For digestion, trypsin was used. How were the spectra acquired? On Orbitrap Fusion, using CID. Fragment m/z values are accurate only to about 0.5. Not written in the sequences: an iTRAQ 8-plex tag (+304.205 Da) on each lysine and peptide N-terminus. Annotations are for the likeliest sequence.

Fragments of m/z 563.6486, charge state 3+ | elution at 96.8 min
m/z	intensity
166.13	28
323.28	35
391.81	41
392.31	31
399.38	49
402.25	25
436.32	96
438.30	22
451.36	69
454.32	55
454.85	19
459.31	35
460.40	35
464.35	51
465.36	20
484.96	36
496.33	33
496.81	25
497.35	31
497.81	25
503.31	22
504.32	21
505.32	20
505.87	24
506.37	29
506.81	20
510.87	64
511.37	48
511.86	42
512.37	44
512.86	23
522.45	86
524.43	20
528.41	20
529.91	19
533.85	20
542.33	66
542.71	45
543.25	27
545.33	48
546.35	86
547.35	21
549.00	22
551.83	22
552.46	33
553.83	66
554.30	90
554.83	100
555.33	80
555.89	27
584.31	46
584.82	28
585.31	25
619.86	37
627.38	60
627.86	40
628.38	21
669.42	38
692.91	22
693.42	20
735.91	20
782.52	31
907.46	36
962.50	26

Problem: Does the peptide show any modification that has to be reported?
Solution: Yes, modified as follows: oxidation on M5 and oxidation on M7.

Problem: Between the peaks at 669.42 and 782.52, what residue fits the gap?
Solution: That is a gap of 113.10, so it matches leucine or isoleucine (L/I) (residue mass 113.08).

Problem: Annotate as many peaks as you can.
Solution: b1 (436.32), y2 (522.45), y1 (451.36), b6++ (510.87), y8++ (627.38), b5++ (454.32), b7++ (584.31), y4++ (391.81), y3 (669.42), b8++ (619.86), b5 (907.46), y4 (782.52)

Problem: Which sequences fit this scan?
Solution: MPNLM[+15.9949]LM[+15.9949]AK [0.98]

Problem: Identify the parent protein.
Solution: Phosphatidylinositol 4,5-bisphosphate 3-kinase catalytic subunit alpha isoform (Pik3ca, P42337), residues 282 to 290.

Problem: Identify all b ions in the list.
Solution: b1, b5, b6, b7 and b8.